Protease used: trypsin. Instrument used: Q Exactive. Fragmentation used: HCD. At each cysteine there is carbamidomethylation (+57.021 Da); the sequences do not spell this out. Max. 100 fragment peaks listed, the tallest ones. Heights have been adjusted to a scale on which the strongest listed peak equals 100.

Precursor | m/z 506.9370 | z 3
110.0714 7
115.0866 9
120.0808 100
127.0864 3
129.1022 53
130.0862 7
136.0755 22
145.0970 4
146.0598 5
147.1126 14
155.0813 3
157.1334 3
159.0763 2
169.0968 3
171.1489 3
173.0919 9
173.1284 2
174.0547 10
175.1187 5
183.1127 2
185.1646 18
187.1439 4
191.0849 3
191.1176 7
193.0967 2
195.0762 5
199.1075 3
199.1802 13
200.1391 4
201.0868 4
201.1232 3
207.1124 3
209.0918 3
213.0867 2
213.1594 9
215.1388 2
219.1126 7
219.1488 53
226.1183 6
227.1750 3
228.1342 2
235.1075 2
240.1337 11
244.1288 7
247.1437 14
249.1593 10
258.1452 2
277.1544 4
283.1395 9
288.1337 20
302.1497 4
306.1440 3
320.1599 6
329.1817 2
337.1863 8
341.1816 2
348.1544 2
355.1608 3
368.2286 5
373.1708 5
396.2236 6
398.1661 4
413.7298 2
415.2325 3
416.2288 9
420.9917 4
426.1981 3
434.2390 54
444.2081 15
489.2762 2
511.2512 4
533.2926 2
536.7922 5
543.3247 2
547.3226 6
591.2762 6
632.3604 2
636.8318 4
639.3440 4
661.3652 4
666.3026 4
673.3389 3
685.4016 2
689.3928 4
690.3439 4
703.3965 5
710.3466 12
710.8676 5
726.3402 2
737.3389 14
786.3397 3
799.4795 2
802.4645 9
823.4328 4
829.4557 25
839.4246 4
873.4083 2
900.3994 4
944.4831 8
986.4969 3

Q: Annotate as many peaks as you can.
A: y1 +K (147.1126); y2 +W(kyn) (337.1863); y2++ (169.0968); y3 +P (434.2390); y4 +I (547.3226); y5 +N (661.3652); y7 +PA (829.4557); y7++ (415.2325); y8 +D (944.4831); y9++ +K (536.7922); y11++ +AE (636.8318); b2 +VF (247.1437); b6 (690.3439); y1-H2O (129.1022); y1-NH3 (130.0862); y2-NH3 (320.1599); y3-H2O (416.2288); a2 (219.1488); int(PAN) (283.1395); int(AEK) (329.1817); int(KDP) (341.1816); int(FAE) (348.1544); int(EKD-H2O) (355.1608); int(EKD) (373.1708); int(PANI) (396.2236); int(DPAN) (398.1661); int(AEKD) (444.2081); Imm-F (120.0808)

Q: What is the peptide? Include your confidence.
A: VFAEKDPANIPW(kyn)K (probable)